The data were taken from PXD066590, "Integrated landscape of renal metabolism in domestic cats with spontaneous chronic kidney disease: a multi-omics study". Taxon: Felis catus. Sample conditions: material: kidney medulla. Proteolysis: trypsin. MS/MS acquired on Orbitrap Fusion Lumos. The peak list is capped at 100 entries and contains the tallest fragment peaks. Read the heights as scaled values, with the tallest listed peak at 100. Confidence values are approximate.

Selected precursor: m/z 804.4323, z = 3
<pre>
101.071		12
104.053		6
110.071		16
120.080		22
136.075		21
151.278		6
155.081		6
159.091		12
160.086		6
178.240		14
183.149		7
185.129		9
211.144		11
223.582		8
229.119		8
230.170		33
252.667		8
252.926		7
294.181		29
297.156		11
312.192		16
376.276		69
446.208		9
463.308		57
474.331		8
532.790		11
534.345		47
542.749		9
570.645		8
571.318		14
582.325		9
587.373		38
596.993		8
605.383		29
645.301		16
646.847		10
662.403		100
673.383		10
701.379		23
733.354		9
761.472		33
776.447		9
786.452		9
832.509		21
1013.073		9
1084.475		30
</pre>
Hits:
1. VSQMAQYFEPLTLAAVGAASK[+229.1629]	almost certain, 99%
Chemical formula: C106[13C]4H176N25[15N]O32S
Monoisotopic mass: 2410.2769 Da
Bonds covered: 10 of 20
Order taken from the database: V1-M4, A5-Q6, Y7-E9, P10-A14
Peaks accounted for:
662.403	y5
376.276	y1
463.308	y2
534.345	y3
587.373	y4-H2O
230.170	tag ion
761.472	y6
1084.475	b9
605.383	y4
294.181	internal PLT-H2O
120.080	immonium F
832.509	y7
136.075	immonium Y
312.192	internal PLT
645.301	b6
101.071	immonium Q
211.144	internal PL
297.156	b3-H2O
185.129	internal LA
446.208	b4
183.149	internal PL-CO
104.053	immonium M